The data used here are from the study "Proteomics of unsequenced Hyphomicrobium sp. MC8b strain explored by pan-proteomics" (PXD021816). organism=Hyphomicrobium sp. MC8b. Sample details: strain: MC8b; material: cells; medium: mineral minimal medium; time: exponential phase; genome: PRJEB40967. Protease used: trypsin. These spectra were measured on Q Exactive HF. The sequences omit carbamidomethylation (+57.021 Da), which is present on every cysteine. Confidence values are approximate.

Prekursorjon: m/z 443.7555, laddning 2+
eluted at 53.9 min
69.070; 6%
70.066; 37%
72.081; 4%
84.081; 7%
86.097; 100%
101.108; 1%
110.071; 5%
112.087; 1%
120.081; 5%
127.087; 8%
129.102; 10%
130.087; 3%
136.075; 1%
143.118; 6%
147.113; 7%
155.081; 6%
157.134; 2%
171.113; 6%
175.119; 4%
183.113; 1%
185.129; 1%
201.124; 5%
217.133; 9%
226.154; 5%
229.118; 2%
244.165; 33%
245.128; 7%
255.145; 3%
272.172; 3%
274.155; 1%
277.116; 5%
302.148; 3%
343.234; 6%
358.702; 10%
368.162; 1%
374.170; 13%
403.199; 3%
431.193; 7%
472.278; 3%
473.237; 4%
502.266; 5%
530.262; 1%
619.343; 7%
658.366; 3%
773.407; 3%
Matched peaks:
mz,ion
70.066,Imm-P
72.081,Imm-V
84.081,Imm-K-NH3
86.097,Imm-L/I
101.108,Imm-K
120.081,Imm-F
127.087,internal GP-CO
129.102,y1-H2O
130.087,y1-NH3
143.118,a2
147.113,y1
155.081,internal GP
171.113,b2
201.124,internal EV-CO
217.133,internal PF-CO
226.154,y2-H2O
229.118,internal EV
244.165,y2
245.128,internal PF
277.116,internal FE
302.148,internal GPF
343.234,y3
358.702,y6 2+
374.170,internal PFE
431.193,internal GPFE
472.278,y4
473.237,internal PFEV
619.343,y5
Candidates, best first:
* IGPFEVPK 0.99
Formula: C43H67N9O11; Calculated monoisotopic mass: 885.4960 Da; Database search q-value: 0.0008; Residues whose order the peaks leave open: I1-G2